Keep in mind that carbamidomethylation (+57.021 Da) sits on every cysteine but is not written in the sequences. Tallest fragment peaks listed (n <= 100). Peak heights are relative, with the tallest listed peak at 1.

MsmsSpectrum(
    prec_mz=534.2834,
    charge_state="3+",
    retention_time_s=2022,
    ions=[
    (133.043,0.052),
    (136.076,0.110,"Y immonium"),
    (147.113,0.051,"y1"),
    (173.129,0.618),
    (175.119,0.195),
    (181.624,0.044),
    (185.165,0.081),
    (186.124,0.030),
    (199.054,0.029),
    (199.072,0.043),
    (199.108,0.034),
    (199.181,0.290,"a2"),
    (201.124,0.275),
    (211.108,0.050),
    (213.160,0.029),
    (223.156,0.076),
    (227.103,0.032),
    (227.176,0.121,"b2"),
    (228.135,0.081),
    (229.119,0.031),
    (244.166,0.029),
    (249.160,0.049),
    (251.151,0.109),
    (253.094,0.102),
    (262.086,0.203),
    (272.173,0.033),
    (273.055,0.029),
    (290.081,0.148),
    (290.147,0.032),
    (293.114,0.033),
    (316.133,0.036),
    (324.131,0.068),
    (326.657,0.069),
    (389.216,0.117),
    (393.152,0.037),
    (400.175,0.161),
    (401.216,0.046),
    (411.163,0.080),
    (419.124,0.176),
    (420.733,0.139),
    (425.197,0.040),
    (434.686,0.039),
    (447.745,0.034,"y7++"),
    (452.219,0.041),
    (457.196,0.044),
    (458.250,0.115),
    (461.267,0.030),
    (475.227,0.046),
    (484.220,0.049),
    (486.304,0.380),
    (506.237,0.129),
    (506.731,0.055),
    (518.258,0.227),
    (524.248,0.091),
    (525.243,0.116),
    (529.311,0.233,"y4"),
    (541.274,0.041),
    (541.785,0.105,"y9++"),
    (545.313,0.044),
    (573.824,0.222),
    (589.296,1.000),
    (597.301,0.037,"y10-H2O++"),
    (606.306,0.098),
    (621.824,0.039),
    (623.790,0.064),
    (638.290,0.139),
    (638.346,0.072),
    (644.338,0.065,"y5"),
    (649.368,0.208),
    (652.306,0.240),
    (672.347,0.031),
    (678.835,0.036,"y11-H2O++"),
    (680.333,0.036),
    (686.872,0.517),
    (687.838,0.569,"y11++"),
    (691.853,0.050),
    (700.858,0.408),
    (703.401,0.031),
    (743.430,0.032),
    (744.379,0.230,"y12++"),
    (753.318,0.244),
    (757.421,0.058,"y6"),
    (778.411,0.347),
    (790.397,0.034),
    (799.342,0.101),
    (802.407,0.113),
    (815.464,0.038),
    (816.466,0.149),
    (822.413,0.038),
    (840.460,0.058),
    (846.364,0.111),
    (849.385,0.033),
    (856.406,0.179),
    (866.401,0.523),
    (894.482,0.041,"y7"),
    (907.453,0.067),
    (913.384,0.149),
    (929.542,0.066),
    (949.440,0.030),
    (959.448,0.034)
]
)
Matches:
* ILYESTHLDPERK [0.99]
PTMs: none
Mass error: +1.7 ppm
Share of listed intensity explained: 16%
Bond coverage: 8 of 12
Measured neutral mass: 1599.828 Da
Order taken from the database: Y3-E4, S5-T6, P10-R12

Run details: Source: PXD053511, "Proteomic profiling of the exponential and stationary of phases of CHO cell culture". The biological material was derived from Cricetulus griseus. Conditions of this sample: strain: CHO-K1GS (non-antibody producing); material: cell pellet; medium: CD FortiCHO with 4 mM L-glutamine; treatment: cycloheximide before harvest; dose: 100 µg/ml for 5 min; time: 96 h (exponential phase). Digestion enzyme: trypsin. How were the spectra acquired? On Orbitrap Eclipse, using HCD.